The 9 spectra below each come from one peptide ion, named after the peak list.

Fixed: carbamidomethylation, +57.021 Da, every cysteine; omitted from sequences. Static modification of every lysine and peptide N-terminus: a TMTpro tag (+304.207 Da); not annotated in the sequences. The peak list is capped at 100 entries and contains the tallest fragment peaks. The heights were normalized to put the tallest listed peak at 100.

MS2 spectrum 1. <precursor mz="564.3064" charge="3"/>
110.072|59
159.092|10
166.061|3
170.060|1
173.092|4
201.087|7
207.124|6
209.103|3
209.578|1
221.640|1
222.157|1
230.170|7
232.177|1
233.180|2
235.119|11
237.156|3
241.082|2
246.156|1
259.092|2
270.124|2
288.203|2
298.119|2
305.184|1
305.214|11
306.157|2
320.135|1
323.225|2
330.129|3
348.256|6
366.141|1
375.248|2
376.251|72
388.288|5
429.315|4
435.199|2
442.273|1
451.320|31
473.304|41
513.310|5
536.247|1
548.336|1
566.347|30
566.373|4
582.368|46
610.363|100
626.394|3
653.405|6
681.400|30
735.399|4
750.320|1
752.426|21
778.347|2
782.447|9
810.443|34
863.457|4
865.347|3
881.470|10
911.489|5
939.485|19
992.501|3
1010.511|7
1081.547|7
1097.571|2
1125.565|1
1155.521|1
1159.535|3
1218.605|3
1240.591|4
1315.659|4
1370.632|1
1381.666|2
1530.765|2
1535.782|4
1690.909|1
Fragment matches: {"y1 +K": 451.320, "y2 +D": 566.347, "y3 +W": 752.426, "y4 +E": 881.470, "y5 +E": 1010.511, "y6 +A": 1081.547, "y7 +H": 1218.605, "y8 +P": 1315.659, "b1 +A": 376.251, "b2 +P": 473.304, "b3 +H": 610.363, "b4 +A": 681.400, "b5 +E": 810.443, "b6 +E": 939.485, "b7 +W": 1125.565, "b8 +D": 1240.591, "y2-H2O": 548.336, "y3-NH3": 735.399, "y4-H2O": 863.457, "y5-H2O": 992.501, "a1": 348.256, "a3": 582.368, "a4": 653.405, "a5": 782.447, "a6": 911.489, "a7": 1097.571, "precursor": 1690.909, "AE-CO internal": 173.092, "AE internal": 201.087, "PH-CO internal": 207.124, "HA internal": 209.103, "PH internal": 235.119, "EE-H2O internal": 241.082, "EE internal": 259.092, "PHA internal": 306.157, "AEE internal": 330.129, "PHAE internal": 435.199, "PHAEEW internal": 750.320, "immonium H": 110.072, "immonium W": 159.092, "whole tag": 305.214}
Suggested sequence: APHAEEWDK (99%)

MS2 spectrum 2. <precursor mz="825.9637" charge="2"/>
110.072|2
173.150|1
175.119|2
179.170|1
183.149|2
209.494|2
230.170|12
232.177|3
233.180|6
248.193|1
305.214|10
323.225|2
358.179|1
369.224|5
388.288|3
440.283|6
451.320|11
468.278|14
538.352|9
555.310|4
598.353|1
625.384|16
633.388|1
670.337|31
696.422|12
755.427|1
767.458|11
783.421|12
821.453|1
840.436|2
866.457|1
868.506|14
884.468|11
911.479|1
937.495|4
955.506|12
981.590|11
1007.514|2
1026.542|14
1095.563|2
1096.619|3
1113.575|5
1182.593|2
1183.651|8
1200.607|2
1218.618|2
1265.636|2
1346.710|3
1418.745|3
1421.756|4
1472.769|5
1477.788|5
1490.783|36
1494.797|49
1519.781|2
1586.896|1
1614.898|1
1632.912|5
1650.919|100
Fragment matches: {"y1 +K": 451.320, "y2 +S": 538.352, "y3 +S": 625.384, "y4 +A": 696.422, "y5 +A": 767.458, "y6 +T": 868.506, "y7 +I": 981.590, "y8 +D": 1096.619, "y9 +S": 1183.651, "b1 +Y": 468.278, "b2 +S": 555.310, "b3 +D": 670.337, "b4 +I": 783.421, "b5 +T": 884.468, "b6 +A": 955.506, "b7 +A": 1026.542, "b8 +S": 1113.575, "b9 +S": 1200.607, "b5-H2O": 866.457, "b6-H2O": 937.495, "b8-H2O": 1095.563, "b9-H2O": 1182.593, "a1": 440.283, "a4": 755.427, "precursor": 1650.919, "whole tag": 305.214}
Suggested sequence: YSDITAASSK (99%)

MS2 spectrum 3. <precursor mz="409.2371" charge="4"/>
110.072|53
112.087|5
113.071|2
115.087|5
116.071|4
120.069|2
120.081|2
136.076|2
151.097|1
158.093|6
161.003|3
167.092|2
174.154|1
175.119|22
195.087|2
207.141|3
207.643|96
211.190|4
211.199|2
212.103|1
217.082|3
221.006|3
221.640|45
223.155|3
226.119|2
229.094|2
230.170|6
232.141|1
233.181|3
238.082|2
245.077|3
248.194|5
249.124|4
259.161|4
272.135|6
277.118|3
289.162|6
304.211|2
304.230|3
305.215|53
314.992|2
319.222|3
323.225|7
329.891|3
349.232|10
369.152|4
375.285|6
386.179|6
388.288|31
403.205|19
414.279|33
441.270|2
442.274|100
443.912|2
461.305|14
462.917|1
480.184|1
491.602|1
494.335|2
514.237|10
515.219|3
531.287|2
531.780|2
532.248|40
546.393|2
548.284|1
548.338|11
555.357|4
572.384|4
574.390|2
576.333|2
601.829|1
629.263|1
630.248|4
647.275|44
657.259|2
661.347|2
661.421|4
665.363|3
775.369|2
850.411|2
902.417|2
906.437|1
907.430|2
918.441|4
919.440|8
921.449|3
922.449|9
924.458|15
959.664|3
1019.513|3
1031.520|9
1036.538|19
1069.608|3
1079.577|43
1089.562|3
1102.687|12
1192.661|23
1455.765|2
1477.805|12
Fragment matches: {"y1 +R": 175.119, "y2 +N": 289.162, "y3 +N": 403.205, "y4 +E": 532.248, "y5 +D": 647.275, "y6 +K": 1079.577, "y7 +L": 1192.661, "b1 +H": 442.274, "b1^2": 221.640, "b2 +L": 555.357, "b3^2 +K": 494.335, "b3^3": 329.891, "b4 +D": 1102.687, "y1-NH3": 158.093, "y2-NH3": 272.135, "y3-NH3": 386.179, "y4-H2O": 514.237, "y4-NH3": 515.219, "y5-H2O": 629.263, "y5-NH3": 630.248, "y6-H2O^2": 531.287, "y6-NH3^2": 531.780, "a1": 414.279, "a3": 959.664, "DE-CO internal": 217.082, "NN internal": 229.094, "DE internal": 245.077, "LK internal": 546.393, "KD internal": 548.338, "LKD internal": 661.421, "immonium H": 110.072, "immonium R-NH3": 112.087, "whole tag": 305.215}
Suggested sequence: HLKDENNR (99%)

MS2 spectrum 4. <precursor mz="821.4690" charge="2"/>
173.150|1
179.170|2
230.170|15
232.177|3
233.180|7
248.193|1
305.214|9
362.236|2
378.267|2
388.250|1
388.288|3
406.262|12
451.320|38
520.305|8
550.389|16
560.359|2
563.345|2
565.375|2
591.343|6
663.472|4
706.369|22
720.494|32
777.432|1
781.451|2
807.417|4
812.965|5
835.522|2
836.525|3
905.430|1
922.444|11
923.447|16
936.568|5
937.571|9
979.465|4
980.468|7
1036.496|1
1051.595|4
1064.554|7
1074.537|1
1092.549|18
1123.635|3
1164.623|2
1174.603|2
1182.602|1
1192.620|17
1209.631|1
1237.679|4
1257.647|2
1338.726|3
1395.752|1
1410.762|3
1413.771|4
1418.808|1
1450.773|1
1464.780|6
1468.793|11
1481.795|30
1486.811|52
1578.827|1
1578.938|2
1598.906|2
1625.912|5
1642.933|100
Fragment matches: {"y1 +K": 451.320, "y2 +V": 550.389, "y3 +L": 663.472, "y4 +G": 720.494, "y5 +D": 835.522, "y6 +T": 936.568, "y7 +D": 1051.595, "b1 +T": 406.262, "b2 +N": 520.305, "b3 +A": 591.343, "b4 +D": 706.369, "b5 +T": 807.417, "b6 +D": 922.444, "b7 +G": 979.465, "b8 +L": 1092.549, "b8-H2O": 1074.537, "a1": 378.267, "a3": 563.345, "a8": 1064.554, "whole tag": 305.214}
Suggested sequence: TNADTDGLVK (99%)

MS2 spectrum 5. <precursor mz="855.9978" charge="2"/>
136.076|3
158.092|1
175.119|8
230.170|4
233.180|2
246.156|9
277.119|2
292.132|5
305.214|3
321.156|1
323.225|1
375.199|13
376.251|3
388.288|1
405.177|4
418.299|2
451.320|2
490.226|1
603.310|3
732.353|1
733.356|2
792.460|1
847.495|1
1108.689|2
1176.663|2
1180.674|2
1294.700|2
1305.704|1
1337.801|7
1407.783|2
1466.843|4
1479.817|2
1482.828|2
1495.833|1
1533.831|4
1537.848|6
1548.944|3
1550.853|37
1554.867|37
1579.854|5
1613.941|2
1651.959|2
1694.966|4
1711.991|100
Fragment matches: {"y1 +R": 175.119, "y2 +A": 246.156, "y3 +E": 375.199, "y4 +D": 490.226, "y5 +L": 603.310, "y6 +E": 732.353, "b1 +L": 418.299, "b4 +KEE": 1108.689, "y1-NH3": 158.092, "whole tag": 305.214}
Suggested sequence: LKEELDEAR (90%)

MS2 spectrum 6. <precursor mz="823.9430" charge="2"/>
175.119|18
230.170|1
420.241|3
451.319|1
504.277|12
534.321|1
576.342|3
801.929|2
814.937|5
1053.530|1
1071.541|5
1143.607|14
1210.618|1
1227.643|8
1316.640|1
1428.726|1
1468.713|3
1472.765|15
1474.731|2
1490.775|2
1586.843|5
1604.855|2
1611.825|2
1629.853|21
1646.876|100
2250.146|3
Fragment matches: {"y1 +R": 175.119, "y4 +LTD": 504.277, "y9": 1071.541, "y10 +R": 1227.643, "b1 +D": 420.241, "b2 +R": 576.342, "b7": 1143.607, "b10 +LTD": 1472.765, "y9-H2O": 1053.530, "y10-NH3": 1210.618, "precursor-H2O^2": 814.937, "precursor": 1646.876}
Suggested sequence: DRPNLQDLTDR (90%)

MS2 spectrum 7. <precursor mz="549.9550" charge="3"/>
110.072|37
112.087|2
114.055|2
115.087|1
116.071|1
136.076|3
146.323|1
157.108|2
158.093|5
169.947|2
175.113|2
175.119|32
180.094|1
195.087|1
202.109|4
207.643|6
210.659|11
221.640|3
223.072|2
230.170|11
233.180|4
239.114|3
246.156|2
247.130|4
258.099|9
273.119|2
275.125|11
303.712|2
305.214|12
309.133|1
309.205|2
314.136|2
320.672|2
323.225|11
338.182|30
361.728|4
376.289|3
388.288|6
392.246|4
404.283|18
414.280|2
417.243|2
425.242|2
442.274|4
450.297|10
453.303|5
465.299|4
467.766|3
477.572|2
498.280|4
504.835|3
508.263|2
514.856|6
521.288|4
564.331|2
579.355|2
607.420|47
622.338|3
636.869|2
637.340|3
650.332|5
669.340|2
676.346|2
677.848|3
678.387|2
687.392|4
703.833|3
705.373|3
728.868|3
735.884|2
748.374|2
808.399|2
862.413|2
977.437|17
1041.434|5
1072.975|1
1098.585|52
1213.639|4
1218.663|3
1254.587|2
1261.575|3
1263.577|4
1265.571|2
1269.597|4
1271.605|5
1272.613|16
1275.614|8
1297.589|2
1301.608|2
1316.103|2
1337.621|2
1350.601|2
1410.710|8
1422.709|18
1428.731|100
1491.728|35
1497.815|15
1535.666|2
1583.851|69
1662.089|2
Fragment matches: {"y1 +R": 175.119, "y2 +K": 607.420, "y3^2 +D": 361.728, "b1 +S": 392.246, "b2 +E": 521.288, "b3 +E": 650.332, "b6 +M[Oxidation]ED": 1041.434, "y1-H2O": 157.108, "y1-NH3": 158.093, "y4-H2O^2": 417.243, "b5-CH4SO": 862.413, "b6-CH4SO": 977.437, "a3": 622.338, "immonium R-NH3": 112.087, "whole tag": 305.214}
Suggested sequence: SEEM[Oxidation]EDKR (90%)

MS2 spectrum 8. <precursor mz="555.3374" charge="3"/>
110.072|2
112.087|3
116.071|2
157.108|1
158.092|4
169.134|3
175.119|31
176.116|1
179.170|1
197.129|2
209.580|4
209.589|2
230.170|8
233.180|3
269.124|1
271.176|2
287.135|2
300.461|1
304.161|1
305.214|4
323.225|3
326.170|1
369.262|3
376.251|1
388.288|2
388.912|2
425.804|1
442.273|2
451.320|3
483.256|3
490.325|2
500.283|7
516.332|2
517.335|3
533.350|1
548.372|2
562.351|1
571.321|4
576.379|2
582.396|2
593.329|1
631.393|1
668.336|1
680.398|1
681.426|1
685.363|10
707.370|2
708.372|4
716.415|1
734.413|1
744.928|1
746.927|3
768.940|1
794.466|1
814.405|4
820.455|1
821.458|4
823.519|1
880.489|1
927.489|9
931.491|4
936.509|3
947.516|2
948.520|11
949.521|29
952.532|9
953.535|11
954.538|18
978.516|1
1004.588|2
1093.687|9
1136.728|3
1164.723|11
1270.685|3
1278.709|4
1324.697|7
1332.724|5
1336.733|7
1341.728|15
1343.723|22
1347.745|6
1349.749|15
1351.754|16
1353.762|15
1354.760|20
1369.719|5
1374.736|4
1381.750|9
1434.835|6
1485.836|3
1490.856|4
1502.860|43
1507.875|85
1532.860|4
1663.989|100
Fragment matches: {"y1 +R": 175.119, "y2 +E": 304.161, "y4 +PV": 500.283, "y5 +A": 571.321, "y6 +N": 685.363, "y7 +E": 814.405, "y8 +L": 927.489, "b1^2 +K": 369.262, "b2^2 +L": 425.804, "b3^2 +E": 490.325, "b4 +N": 1093.687, "b5 +A": 1164.723, "b6^2 +P": 631.393, "y1-H2O": 157.108, "y1-NH3": 158.092, "y2-NH3": 287.135, "y4-NH3": 483.256, "y6-NH3": 668.336, "a5": 1136.728, "precursor": 1663.989, "immonium R-NH3": 112.087, "whole tag": 305.214}
Suggested sequence: KLENAPVER (90%)

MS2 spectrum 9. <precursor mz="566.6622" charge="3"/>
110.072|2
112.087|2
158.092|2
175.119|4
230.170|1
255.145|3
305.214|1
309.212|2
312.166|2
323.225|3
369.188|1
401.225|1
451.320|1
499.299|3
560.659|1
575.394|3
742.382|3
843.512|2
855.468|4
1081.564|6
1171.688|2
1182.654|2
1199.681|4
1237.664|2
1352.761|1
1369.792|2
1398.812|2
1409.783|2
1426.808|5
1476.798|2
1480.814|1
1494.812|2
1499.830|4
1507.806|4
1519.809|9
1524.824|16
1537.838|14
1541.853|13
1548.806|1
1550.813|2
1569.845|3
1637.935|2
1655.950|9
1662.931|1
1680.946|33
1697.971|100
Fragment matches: {"y1 +R": 175.119, "y5": 499.299, "y8 +GGE": 742.382, "y9 +I": 855.468, "y11 +PE": 1081.564, "y12 +R": 1237.664, "b2^2 +RR": 309.212, "b4 +PE": 843.512, "b8": 1199.681, "b10 +LG": 1369.792, "b11 +G": 1426.808, "y1-NH3": 158.092, "y2-NH3": 255.145, "y3-NH3": 312.166, "y4-NH3": 369.188, "b8-NH3": 1182.654, "b10-NH3": 1352.761, "b11-NH3": 1409.783, "a8": 1171.688, "a11": 1398.812, "precursor-H2O^3": 560.659, "precursor": 1697.971, "immonium R-NH3": 112.087, "whole tag": 305.214}
Suggested sequence: RRPEIGGELGGPR (99%)

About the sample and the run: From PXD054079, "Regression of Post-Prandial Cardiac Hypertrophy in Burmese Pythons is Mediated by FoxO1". Species of origin: Python bivittatus. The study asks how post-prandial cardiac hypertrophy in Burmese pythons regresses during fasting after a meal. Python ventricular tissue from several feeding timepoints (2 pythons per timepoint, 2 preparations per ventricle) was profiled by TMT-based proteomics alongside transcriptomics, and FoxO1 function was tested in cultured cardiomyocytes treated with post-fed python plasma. The sample was digested using trypsin. The mass spectrometer used for acquisition was Q Exactive HF-X. Multiply charged fragments may be listed at their singly charged m/z, since the data were charge-deconvoluted.